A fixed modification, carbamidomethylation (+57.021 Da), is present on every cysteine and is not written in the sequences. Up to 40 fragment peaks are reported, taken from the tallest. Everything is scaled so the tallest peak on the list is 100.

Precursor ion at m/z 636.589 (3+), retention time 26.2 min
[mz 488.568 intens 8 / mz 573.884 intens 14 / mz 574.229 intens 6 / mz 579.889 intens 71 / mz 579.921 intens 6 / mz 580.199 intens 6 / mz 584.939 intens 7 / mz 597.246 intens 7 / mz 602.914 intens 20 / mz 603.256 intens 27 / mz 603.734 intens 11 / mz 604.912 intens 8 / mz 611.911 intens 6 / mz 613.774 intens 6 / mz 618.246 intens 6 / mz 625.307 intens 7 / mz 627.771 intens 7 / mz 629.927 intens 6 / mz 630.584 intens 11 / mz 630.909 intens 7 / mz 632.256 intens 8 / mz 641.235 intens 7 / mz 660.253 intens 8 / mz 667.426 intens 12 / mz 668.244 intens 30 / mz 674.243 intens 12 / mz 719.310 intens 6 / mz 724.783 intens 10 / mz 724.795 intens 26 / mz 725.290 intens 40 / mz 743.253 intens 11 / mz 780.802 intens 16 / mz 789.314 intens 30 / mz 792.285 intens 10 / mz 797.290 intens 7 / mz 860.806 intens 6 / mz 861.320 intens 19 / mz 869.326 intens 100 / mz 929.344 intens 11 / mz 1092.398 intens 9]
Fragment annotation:
579.889	y13+++
603.734	y9++
630.584	parent-H2O+++
630.909	parent-NH3+++
668.244	y10++
724.795	y11++
780.802	y12-NH3++
789.314	y12++
792.285	y6
860.806	y13-NH3++
869.326	y13++
929.344	y7
1092.398	y8
Putative peptide: GICELENYHY(ph)GEESK - almost certain
Chemical formula: C78H115N20O32PS
Theoretical neutral mass: 1906.7445 Da
Matched intensity: 54%
Bonds covered: 8 of 14
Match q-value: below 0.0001
Precursor neutral mass: 1906.745 Da

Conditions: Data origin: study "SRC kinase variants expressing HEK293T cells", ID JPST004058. Organism(s): Homo sapiens. The peptides come from proteins digested with trypsin.